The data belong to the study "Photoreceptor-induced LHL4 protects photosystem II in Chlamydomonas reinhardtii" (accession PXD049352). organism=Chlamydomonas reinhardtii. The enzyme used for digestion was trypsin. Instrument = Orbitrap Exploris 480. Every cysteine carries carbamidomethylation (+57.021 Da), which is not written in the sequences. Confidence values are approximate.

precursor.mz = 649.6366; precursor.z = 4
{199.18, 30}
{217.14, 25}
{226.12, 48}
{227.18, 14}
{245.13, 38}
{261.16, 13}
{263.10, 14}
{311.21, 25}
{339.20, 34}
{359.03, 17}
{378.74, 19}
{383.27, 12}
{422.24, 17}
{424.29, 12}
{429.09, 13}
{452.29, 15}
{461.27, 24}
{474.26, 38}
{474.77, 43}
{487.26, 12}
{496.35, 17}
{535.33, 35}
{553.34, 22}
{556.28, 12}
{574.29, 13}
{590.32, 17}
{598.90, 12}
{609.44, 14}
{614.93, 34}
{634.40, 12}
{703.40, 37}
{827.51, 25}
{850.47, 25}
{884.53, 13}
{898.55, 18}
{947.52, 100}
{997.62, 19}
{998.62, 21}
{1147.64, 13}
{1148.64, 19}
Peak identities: 947.52 y8 | 226.12 int PAG | 474.77 y8^2 M+1 | 474.26 y8^2 | 245.13 int PF | 703.40 y6 | 339.20 int AAVP | 199.18 a2 | 850.47 y7 | 217.14 int PF-CO | 827.51 b8 | 461.27 y4 | 553.34 int PAGLIT | 998.62 b10 M+1 | 997.62 b10 | 1148.64 y10 M+1 | 898.55 b9 | 590.32 y5 | 496.35 b5 | 452.29 int PAGLI | 609.44 b6 | 227.18 b2 | 1147.64 y10 | 574.29 int PFIES | 261.16 y2 | 383.27 b4 | 487.26 int PFIE
Proposed peptide: LLGVLLM[+15.9949]AAVPAGLITVPFIESINK - 99%
Chemical formula: C122H207N27O32S | Theoretical neutral mass: 2594.5121 Da | Intensity explained: 75% | Cleavages seen: 14 of 24 | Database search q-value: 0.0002 | From protein: Cytochrome b6-f complex subunit 4 (petD, P23230) | Position in protein: 95-119 | Protein's organism: Chlamydomonas reinhardtii | Measured neutral mass: 2594.517 Da | Residues whose order the peaks leave open: G3-V4, M7-A8, P11-I15, T16-V17, S22-I23, N24-K25